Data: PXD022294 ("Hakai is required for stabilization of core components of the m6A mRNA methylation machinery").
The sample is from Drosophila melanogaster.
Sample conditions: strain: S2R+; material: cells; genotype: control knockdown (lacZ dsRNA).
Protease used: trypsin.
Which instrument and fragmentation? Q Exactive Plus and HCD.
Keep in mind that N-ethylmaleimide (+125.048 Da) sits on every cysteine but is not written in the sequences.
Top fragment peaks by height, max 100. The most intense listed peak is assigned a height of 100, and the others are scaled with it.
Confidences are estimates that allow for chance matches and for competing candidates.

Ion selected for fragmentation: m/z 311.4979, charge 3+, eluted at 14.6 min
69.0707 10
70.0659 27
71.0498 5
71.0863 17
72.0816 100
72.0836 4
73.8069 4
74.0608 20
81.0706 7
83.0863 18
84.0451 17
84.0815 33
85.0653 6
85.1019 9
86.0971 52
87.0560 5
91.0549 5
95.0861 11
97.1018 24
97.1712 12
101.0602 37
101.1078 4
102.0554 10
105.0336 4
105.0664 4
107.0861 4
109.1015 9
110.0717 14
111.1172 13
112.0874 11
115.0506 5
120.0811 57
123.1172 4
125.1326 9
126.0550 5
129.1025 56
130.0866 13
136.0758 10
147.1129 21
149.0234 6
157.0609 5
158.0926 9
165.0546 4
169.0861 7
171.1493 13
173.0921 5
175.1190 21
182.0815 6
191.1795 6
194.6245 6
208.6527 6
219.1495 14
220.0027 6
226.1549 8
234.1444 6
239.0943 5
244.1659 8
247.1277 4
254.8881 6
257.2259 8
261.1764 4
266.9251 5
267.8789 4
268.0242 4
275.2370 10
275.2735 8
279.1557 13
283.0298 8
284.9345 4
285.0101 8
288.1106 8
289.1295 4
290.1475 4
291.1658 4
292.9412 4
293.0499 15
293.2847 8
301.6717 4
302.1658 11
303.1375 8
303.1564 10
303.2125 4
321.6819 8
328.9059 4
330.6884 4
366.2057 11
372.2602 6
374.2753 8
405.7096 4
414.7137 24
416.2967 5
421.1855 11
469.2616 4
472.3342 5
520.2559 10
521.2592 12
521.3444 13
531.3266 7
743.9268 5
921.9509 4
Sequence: SNAEDLRK (99%)
Mods: none
Chemical formula: C37H65N13O15
Calculated mass: 931.4723 Da
Intensity explained: 27%
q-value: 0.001
Source protein: LD23562p (EG:8D8.4, Q8MR29)
Species: Drosophila melanogaster
Residues the ladder does not order: S1-N2
Labelled peaks: 129.1025 [y1-H2O]; 86.0971 [imm(L/I)]; 84.0815 [imm(K-NH3)]; 414.7137 [y7-NH3(2+)]; 147.1129 [y1]; 74.0608 [y1(2+)]; 84.0451 [imm(E-H2O)]; 130.0866 [y1-NH3]; 366.2057 [y6(2+)]; 112.0874 [imm(R-NH3)]; 102.0554 [imm(E)]; 321.6819 [y5-H2O(2+)]; 531.3266 [y4]; 208.6527 [y3(2+)]; 416.2967 [y3]; 87.0560 [imm(N)]; 101.1078 [imm(K)]; 330.6884 [y5(2+)]; 303.2125 [y2]